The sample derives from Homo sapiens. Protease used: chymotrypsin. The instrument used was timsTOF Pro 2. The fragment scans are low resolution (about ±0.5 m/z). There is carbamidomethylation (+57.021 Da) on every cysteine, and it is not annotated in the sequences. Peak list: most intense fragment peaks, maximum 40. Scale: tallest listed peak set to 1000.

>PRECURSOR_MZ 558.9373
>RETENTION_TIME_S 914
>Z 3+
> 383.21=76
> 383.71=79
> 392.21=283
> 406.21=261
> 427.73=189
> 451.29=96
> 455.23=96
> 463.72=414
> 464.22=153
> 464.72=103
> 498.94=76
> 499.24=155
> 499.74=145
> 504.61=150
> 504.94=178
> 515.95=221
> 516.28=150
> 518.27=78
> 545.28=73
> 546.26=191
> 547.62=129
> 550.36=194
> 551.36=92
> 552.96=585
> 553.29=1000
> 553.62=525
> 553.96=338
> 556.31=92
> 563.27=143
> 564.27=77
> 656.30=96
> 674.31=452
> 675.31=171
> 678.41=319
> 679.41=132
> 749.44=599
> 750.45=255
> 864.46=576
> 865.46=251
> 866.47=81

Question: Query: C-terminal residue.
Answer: Tyrosine, written Y.

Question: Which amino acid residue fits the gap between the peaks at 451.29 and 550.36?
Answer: The gap is 99.07, which matches valine (V), residue mass 99.07.

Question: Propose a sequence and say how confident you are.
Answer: EMREQHDAQVRLY (99%)

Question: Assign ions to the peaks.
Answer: 406.21 is b6 2+, 451.29 is y3, 463.72 is b7 2+, 499.24 is b8 2+, 516.28 is y12 3+, 518.27 is a4, 546.26 is b4, 550.36 is y4, 551.36 is y4 isotope, 553.29 is precursor-H2O 3+, 563.27 is b9 2+, 656.30 is b5-H2O, 674.31 is b5, 675.31 is b5 isotope, 678.41 is y5, 679.41 is y5 isotope, 749.44 is y6, 750.45 is y6 isotope, 864.46 is y7, 865.46 is y7 isotope

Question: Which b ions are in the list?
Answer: b4, b5, b6, b7, b8 and b9.

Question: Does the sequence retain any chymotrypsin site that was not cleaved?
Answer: Cleavage did not occur after L12; the total is 1.

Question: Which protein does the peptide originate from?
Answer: Lamin-B1 (LMNB1, P20700), residues 248 to 260.